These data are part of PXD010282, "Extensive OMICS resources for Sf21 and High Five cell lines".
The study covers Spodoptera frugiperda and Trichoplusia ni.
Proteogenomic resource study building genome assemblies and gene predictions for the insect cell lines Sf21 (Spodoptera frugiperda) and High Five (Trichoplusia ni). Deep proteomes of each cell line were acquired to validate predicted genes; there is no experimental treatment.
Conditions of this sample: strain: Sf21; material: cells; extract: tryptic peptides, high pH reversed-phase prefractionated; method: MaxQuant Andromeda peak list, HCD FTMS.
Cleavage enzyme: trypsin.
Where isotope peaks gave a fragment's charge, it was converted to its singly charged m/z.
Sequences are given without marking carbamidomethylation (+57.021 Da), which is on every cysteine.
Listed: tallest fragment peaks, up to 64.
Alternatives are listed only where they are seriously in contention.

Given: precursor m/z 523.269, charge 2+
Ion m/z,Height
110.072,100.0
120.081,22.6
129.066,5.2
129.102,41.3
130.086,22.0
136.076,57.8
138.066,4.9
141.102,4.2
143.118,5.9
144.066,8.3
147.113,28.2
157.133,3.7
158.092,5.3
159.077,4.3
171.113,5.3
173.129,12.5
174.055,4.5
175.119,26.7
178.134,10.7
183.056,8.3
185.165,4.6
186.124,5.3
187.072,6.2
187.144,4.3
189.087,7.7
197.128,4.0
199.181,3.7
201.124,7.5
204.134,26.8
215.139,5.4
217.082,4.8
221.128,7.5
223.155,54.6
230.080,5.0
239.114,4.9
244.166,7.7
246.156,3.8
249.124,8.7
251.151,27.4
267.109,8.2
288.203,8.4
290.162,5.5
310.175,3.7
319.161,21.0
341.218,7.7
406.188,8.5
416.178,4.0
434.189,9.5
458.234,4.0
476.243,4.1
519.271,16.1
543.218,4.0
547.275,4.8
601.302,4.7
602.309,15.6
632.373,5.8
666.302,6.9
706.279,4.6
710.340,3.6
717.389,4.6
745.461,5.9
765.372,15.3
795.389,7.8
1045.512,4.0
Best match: HITFIDN[Deamidated]GK
ID confidence: 99%
Formula: C47H72N12O15
Matched intensity: 53%
Interpreted peaks: y1 = 147.11 | y2 = 204.13 | y3 = 319.16 | y4 = 434.19 | y5 = 547.28 | y7 = 795.39 | b2 = 251.15 | y1-H2O = 129.10 | y1-NH3 = 130.09 | y2-H2O = 186.12 | y4-H2O = 416.18 | a2 = 223.16 | internal IT-CO = 187.14 | internal IT-H2O = 197.13 | internal IT = 215.14 | internal TF-CO = 221.13 | internal TF = 249.12 | immonium H = 110.07 | immonium F = 120.08